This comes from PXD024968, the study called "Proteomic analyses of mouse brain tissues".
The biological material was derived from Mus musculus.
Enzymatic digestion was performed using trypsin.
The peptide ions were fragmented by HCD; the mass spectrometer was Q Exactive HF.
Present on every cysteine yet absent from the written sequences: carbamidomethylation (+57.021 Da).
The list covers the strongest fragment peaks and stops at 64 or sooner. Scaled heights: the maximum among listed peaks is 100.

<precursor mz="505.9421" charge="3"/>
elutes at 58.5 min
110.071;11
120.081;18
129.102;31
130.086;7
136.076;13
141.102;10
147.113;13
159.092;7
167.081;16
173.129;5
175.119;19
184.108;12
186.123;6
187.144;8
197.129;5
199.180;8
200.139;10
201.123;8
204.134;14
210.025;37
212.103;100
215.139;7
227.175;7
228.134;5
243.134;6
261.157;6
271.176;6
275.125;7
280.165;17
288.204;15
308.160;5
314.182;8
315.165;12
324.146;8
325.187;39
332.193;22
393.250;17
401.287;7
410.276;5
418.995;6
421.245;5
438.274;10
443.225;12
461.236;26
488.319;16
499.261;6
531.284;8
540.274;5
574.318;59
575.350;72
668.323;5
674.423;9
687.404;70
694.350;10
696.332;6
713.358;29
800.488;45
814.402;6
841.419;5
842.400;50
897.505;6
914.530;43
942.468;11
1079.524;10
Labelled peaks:
175.119  y1
184.108  b3-17^2
200.139  a2
228.134  b2
271.176  y2-17
288.204  y2
401.287  y3
488.319  y4
499.261  b4
575.350  y5
674.423  y6
696.332  b6-17
713.358  b6
814.402  a7
842.400  b7
Ranked matches:
#1 NLRDVDEVSSLLR - 0.99
Molecular formula: C63H110N20O23
Precursor mass error: -0.5 ppm
Explained intensity: 25%
Residues whose order the peaks leave open: N1-L2, R3-D4, V5-D6